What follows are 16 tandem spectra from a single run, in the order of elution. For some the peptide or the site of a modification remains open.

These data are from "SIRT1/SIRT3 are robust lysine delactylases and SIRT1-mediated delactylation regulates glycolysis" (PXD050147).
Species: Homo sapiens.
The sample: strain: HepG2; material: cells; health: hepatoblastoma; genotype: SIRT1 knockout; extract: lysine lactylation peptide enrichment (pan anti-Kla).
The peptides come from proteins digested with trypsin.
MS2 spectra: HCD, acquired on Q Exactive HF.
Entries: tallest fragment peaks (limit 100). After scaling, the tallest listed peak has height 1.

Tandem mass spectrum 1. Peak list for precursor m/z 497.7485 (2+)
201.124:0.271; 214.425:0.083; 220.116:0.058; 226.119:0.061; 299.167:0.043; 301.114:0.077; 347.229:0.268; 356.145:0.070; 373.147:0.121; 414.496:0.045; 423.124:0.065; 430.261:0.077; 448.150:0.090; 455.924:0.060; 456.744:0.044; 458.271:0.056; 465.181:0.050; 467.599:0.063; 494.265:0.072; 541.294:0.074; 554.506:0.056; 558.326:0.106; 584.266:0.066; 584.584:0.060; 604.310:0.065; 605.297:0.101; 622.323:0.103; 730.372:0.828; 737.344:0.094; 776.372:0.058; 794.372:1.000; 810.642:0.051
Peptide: TVGDQM(ox)K(lac)K
P(correct): 75%
Alternatives: anything else - 25%
Peak annotations: 201.124 [b2], 301.114 [int GDQ], 347.229 [y2], 448.150 [int GDQM(ox)], 494.265 [y3], 558.326 [y4-CH4SO], 584.266 [b6-CH4SO], 604.310 [y4-H2O], 605.297 [y4-NH3], 622.323 [y4], 730.372 [y6-CH4SO], 737.344 [y5], 794.372 [y6]

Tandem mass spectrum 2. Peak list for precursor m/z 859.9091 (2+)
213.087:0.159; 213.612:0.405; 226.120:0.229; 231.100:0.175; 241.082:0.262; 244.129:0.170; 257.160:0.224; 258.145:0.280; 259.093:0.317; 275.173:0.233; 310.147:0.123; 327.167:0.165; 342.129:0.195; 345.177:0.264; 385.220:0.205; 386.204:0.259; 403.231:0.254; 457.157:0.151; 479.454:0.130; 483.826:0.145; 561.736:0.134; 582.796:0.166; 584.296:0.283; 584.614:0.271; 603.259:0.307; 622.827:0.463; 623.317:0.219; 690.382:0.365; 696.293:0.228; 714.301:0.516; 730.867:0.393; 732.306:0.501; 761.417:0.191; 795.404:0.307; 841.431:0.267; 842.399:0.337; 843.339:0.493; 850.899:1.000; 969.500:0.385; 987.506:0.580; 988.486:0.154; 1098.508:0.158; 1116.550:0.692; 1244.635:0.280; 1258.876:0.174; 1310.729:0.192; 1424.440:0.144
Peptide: EETDKEEPASK(lac)QQK
P(correct): 75%
Alternatives: anything else - 25%
Peak annotations: 231.100 [a2], 241.082 [b2-H2O], 244.129 [int DK], 257.160 [y2-H2O], 258.145 [y2-NH3], 259.093 [b2], 275.173 [y2], 327.167 [int TDK-H2O], 342.129 [b3-H2O], 345.177 [int TDK], 385.220 [y3-H2O], 386.204 [y3-NH3], 403.231 [y3], 457.157 [b4-H2O], 603.259 [b5], 622.827 [y10++], 690.382 [y5], 714.301 [b6-H2O], 730.867 [y12++], 732.306 [b6], 761.417 [y6], 841.431 [y7-NH3], 843.339 [b7-H2O], 850.899 [prec-H2O++], 969.500 [y8-H2O], 987.506 [y8], 1116.550 [y9], 1244.635 [y10]

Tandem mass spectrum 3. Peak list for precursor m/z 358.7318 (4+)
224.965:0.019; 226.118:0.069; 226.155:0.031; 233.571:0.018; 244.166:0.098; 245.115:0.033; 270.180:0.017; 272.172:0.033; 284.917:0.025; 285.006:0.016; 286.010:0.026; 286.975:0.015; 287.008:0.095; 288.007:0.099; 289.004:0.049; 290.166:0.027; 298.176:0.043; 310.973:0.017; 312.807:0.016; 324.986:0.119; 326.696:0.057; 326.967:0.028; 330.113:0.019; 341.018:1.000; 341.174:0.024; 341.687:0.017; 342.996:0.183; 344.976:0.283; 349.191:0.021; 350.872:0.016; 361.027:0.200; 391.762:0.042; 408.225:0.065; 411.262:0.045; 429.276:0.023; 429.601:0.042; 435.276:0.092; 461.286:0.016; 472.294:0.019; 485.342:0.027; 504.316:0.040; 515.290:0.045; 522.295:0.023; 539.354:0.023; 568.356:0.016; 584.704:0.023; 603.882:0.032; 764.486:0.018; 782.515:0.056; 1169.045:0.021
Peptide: KPAKPQPK(lac)LKPK
P(correct): 25%
Alternatives: KPAKPQPKLKPK(lac) - 5%; anything else - 70%
Peak annotations (best match): 226.155 [b2], 244.166 [y2], 391.762 [y6++], 429.276 [b11+++], 435.276 [y11+++], 485.342 [y4], 504.316 [y8++], 603.882 [y10++], 782.515 [y6]

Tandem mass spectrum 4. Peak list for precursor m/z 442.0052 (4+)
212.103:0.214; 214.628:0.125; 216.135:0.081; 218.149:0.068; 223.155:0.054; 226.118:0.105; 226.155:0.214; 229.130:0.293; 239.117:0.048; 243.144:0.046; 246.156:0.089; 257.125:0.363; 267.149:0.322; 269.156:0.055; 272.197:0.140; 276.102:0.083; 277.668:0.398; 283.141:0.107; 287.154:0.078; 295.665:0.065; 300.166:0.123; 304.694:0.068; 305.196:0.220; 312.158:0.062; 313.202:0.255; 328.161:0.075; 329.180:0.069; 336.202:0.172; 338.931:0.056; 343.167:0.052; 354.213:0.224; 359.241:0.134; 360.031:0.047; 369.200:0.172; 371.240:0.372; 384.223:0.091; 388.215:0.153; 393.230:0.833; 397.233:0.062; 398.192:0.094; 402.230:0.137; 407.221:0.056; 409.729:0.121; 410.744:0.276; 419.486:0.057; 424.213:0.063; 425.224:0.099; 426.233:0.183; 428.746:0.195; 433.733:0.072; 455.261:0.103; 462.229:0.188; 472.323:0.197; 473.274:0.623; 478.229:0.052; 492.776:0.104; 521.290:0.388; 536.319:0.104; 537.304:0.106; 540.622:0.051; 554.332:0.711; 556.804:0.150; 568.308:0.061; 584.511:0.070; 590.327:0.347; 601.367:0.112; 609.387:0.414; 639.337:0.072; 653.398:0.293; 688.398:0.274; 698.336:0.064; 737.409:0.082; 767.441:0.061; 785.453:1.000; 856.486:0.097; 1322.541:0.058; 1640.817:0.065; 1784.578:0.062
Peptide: KPQK(lac)VAGGAAPSKPASAK
P(correct): 75%
Alternatives: anything else - 25%
Peak annotations: 216.135 [int SK], 218.149 [y2], 226.118 [int PQ], 226.155 [b2], 257.125 [int AGGA], 269.156 [b4-NH3++], 277.668 [b4++], 329.180 [int QK(lac)], 336.202 [b3-H2O], 354.213 [b3], 384.223 [y8-H2O++], 393.230 [y8++], 426.233 [int PQK(lac)], 428.746 [y9++], 455.261 [b9++], 473.274 [y5], 492.776 [y11++], 521.290 [y12++], 536.319 [b4-H2O], 537.304 [b4-NH3], 554.332 [b4], 556.804 [y13++], 568.308 [int PSKPAS], 601.367 [y6], 653.398 [b5], 688.398 [y7], 767.441 [y8-H2O], 785.453 [y8], 856.486 [y9]

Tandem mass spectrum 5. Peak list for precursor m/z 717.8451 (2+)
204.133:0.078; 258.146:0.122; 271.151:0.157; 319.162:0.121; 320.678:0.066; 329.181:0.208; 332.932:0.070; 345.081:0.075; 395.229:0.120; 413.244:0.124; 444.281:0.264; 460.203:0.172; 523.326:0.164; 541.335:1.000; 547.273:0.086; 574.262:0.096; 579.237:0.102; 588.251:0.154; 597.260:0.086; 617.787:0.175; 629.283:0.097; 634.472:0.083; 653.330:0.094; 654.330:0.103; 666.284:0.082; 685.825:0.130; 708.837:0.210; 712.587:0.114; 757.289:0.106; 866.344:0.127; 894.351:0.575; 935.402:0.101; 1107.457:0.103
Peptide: K(lac)SGDHC(cam)HPPSIK
P(correct): 75%
Alternatives: anything else - 25%
Peak annotations: 395.229 [int PPSI], 444.281 [y4], 460.203 [b4], 523.326 [y5-H2O], 541.335 [y5], 574.262 [y10++], 579.237 [b10-H2O++], 588.251 [b10++], 597.260 [b5], 617.787 [y11++], 708.837 [prec-H2O++], 757.289 [b6], 894.351 [b7]

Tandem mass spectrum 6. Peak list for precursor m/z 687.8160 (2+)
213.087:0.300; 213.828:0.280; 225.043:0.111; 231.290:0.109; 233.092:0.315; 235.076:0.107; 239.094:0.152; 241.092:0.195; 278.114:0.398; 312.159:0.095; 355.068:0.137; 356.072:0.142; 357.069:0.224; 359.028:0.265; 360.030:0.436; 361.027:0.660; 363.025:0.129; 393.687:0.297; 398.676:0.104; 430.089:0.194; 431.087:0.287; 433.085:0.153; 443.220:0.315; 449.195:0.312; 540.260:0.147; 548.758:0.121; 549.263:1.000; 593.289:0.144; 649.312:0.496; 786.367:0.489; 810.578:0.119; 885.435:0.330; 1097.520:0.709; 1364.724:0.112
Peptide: YNPDVHK(lac)NC(cam)R
P(correct): 90%
Alternatives: -
Calculated mass: 1373.6146 Da
Precursor mass error: +2.0 ppm
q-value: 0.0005
Protein: Zinc finger protein 217 (ZNF217, O75362)
Residues the ladder does not order: Y1-N2, P3-D4, N8-R10
Peak annotations: 213.087 [int PD], 278.114 [b2], 393.687 [y5++], 443.220 [y6++], 449.195 [y3], 540.260 [y8-H2O++], 549.263 [y8++], 649.312 [y4], 786.367 [y5], 885.435 [y6], 1097.520 [y8]

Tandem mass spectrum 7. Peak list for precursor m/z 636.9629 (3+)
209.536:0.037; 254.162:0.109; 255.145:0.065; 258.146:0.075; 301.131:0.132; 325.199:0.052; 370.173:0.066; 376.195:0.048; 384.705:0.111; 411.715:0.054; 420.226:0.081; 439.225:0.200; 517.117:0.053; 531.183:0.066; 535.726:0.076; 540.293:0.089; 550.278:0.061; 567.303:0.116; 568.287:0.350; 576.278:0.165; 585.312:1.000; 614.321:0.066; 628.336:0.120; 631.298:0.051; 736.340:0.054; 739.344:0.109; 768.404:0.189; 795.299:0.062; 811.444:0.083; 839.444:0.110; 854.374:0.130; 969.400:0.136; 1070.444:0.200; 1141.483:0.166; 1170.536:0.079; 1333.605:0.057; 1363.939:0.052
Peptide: RPANEK(lac)ATDDYHYEK
P(correct): 90%
Alternatives: -
Calculated mass: 1907.8650 Da
Precursor mass error: +1.0 ppm
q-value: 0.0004
Protein: Splicing factor C9orf78 (C9orf78, Q9NZ63)
Residues the ladder does not order: R1-P2, N4-E5, Y13-K15
Peak annotations: 254.162 [b2], 258.146 [y2-H2O], 301.131 [int YH], 325.199 [b3], 370.173 [y5++], 376.195 [b6-NH3++], 384.705 [b6++], 411.715 [b7-NH3++], 420.226 [b7++], 439.225 [y3], 531.183 [int DDYH], 535.726 [y8++], 540.293 [a5], 550.278 [b5-H2O], 568.287 [b5], 576.278 [y4], 631.298 [prec-NH3+++], 739.344 [y5], 768.404 [b6], 811.444 [a7], 839.444 [b7], 854.374 [y6], 969.400 [y7], 1070.444 [y8], 1141.483 [y9], 1170.536 [b10], 1333.605 [b11]

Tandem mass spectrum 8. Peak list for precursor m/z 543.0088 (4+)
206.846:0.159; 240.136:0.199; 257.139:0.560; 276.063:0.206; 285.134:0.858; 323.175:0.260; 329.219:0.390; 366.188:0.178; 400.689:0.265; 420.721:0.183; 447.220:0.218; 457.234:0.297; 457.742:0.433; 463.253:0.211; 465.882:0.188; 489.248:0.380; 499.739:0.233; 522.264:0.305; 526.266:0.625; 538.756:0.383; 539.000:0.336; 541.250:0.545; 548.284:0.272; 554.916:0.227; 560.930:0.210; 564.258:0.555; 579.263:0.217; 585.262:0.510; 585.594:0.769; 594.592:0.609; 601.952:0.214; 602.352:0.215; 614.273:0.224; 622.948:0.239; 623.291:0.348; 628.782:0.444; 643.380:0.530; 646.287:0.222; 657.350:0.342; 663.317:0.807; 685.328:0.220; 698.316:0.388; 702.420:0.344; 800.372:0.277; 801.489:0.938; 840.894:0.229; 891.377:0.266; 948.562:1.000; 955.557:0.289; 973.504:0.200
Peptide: K(lac)KC(cam)PSTHSEELHDC(cam)IQK
P(correct): 45%
Alternatives: KK(lac)C(cam)PSTHSEELHDC(cam)IQK - 40%
Protein: Glutamate--cysteine ligase regulatory subunit (GCLM, P48507)
Peak annotations (best match): 276.063 [int DC(cam)], 329.219 [b2], 400.689 [y6++], 447.220 [b7-H2O++], 457.234 [y7++], 465.882 [y11+++], 489.248 [b3], 499.739 [b8++], 538.756 [prec-NH3++++], 541.250 [b13+++], 548.284 [y4], 560.930 [y14+++], 564.258 [b9++], 594.592 [b14+++], 614.273 [y15+++], 628.782 [b10++], 646.287 [y5-NH3], 663.317 [y5], 685.328 [b11++], 698.316 [y11++], 800.372 [y6], 840.894 [y14++], 891.377 [b14++]

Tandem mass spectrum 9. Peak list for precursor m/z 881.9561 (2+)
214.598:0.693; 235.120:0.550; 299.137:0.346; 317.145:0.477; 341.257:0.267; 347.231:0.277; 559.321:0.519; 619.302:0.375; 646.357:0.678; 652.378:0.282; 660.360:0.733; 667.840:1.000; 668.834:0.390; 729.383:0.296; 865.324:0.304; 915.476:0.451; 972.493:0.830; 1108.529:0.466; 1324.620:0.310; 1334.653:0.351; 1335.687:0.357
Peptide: VSLEPHQGPGTPESK(lac)K
P(correct): 35%
Alternatives: anything else - 65%
Peak annotations: 235.120 [int PH], 347.231 [y2], 619.302 [y11++], 660.360 [y5], 667.840 [y12++], 915.476 [y8], 972.493 [y9], 1334.653 [y12]

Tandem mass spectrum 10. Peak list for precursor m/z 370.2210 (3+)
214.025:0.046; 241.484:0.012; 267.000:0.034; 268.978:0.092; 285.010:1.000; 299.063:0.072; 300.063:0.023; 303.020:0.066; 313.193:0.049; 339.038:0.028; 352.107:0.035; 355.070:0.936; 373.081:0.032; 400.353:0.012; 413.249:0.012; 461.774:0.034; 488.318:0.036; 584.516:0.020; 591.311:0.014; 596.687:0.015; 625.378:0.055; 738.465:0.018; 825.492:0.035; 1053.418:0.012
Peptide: VSPSIHK(lac)LR
P(correct): 40%
Alternatives: anything else - 60%
Peak annotations: 313.193 [y4++], 413.249 [y6++], 461.774 [y7++], 488.318 [y3], 625.378 [y4], 738.465 [y5], 825.492 [y6]

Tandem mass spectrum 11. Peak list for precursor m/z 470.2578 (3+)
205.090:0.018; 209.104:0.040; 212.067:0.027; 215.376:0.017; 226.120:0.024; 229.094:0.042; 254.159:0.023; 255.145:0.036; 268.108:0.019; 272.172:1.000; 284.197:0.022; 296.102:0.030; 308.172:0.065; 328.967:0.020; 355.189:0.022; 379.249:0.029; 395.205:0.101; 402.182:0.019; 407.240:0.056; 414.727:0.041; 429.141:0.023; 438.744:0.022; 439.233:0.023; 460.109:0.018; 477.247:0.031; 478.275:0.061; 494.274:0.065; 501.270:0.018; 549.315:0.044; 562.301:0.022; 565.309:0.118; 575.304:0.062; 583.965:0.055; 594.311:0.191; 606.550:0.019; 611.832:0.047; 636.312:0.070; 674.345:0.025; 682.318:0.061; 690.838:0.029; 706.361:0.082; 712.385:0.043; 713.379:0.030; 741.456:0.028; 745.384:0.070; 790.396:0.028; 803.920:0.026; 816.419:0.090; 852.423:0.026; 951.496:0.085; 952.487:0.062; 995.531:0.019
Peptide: SVVGLHAASK(lac)DPR
P(correct): 85%
Alternatives: anything else - 15%
Calculated mass: 1407.7470 Da
Precursor mass error: +3.2 ppm
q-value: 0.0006
Protein: Histone-lysine N-methyltransferase EHMT1 (EHMT1, Q9H9B1)
Residues the ladder does not order: S1-V2, G4-L5, S9-D11, P12-R13
Peak annotations: 209.104 [int HA], 254.159 [y2-H2O], 255.145 [y2-NH3], 272.172 [y2], 308.172 [int GLH], 407.240 [int VGLH], 477.247 [y8++], 562.301 [y10++], 611.832 [y11++], 674.345 [y5], 745.384 [y6], 816.419 [y7]

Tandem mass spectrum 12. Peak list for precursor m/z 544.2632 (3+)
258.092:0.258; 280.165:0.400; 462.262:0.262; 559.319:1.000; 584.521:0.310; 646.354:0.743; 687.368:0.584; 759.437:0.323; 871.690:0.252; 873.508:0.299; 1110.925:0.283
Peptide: PC(cam)SEETPAISPSK(lac)R
P(correct): 40%
Alternatives: anything else - 60%
Peak annotations: 258.092 [b2], 280.165 [y4++], 462.262 [y3], 559.319 [y4], 646.354 [y5], 759.437 [y6]

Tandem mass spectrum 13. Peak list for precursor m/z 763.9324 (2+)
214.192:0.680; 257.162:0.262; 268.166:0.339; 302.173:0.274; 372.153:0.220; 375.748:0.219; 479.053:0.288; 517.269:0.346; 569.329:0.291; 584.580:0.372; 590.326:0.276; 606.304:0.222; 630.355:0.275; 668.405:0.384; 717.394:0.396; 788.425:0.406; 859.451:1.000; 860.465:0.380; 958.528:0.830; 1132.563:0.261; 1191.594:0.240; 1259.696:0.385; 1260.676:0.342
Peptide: APVTK(lac)VAASIGNAQK
P(correct): 90%
Alternatives: -
Calculated mass: 1525.8464 Da
Precursor mass error: +2.5 ppm
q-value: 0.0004
Protein: PDZ and LIM domain protein 1 (PDLIM1, O00151)
Residues the ladder does not order: A1-V3, T4-K5, G11-K15
Peak annotations: 257.162 [y2-H2O], 268.166 [b3], 302.173 [int TK(lac)], 517.269 [y5], 569.329 [b5], 630.355 [y6], 668.405 [b6], 717.394 [y7], 788.425 [y8], 859.451 [y9], 958.528 [y10], 1259.696 [y12]

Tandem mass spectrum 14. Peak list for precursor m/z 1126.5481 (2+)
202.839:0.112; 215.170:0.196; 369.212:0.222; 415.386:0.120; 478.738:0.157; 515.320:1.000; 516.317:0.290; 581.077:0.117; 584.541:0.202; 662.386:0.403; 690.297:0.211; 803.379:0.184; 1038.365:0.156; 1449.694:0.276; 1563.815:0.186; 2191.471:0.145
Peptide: SDKTEEIAEEEETVFPK(lac)AK
P(correct): 35%
Alternatives: anything else - 65%
Peak annotations: 369.212 [int PK(lac)A], 515.320 [y4], 662.386 [y5], 690.297 [b6], 803.379 [b7], 1449.694 [y12]

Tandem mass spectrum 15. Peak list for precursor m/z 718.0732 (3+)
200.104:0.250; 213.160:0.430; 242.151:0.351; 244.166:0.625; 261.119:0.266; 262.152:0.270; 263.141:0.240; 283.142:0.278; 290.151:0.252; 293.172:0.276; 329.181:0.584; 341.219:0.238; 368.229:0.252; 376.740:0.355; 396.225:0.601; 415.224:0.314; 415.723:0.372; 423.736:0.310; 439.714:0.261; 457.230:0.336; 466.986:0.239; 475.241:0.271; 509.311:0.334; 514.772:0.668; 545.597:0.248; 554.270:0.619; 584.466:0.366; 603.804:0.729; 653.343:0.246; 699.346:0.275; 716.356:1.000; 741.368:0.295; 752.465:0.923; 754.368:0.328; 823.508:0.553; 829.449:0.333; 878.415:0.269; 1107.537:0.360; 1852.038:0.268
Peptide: K(lac)QQSTALQASTLAPANLLPK
P(correct): 40%
Alternatives: anything else - 60%
Peak annotations: 244.166 [y2], 283.142 [int PAN], 329.181 [b2], 341.219 [int NLL], 368.229 [y7-NH3++], 376.740 [y7++], 396.225 [int PANL], 415.224 [b7++], 509.311 [int PANLL], 514.772 [b9++], 716.356 [b6], 752.465 [y7], 823.508 [y8], 829.449 [b7]

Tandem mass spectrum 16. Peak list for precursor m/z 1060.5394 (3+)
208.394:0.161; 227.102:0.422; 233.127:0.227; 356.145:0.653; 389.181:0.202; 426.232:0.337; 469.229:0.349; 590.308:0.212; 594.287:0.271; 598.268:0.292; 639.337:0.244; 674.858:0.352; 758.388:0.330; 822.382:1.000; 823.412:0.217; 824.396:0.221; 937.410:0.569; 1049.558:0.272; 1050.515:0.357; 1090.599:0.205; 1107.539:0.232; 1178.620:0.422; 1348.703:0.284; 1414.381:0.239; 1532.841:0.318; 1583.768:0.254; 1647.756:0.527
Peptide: K(lac)GPAPELQGVEVALAPEELELDPMAM(ox)TQK
P(correct): 30%
Alternatives: anything else - 70%
Peak annotations: 227.102 [int PE], 356.145 [int PEE], 426.232 [b4], 469.229 [int PEEL], 594.287 [y5], 598.268 [int PEELE], 639.337 [b12++], 674.858 [b13++], 758.388 [y7-CH4SO], 822.382 [y7], 824.396 [y14++], 937.410 [y8], 1049.558 [b10], 1178.620 [b11], 1348.703 [b13], 1532.841 [b15], 1583.768 [y14-CH4SO], 1647.756 [y14]